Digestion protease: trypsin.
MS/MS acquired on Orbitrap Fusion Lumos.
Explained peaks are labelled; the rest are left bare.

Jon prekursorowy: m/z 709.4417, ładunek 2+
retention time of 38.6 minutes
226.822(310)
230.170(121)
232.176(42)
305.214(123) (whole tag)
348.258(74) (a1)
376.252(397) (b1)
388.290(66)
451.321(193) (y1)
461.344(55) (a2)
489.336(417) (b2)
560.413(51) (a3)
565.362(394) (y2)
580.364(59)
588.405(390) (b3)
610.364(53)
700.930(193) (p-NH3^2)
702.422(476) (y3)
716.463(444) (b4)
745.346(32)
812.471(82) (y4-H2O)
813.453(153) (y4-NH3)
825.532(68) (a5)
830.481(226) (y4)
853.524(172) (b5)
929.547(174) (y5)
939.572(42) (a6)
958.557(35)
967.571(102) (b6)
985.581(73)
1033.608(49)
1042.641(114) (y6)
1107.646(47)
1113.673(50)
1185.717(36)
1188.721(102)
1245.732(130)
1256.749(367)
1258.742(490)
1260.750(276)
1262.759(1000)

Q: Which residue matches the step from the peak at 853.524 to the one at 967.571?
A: Difference 114.047, in line with asparagine (N) (residue mass 114.043).

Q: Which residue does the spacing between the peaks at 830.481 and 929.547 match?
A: The observed gap, 99.066, agrees with the residue mass of valine (V), 99.068.

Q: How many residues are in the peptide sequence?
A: Number of residues: 7.

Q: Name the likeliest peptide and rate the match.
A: [TMTpro]-ALVQHNK[TMTpro] [near certain]

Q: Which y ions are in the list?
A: y1, y2, y3, y4, y5 and y6.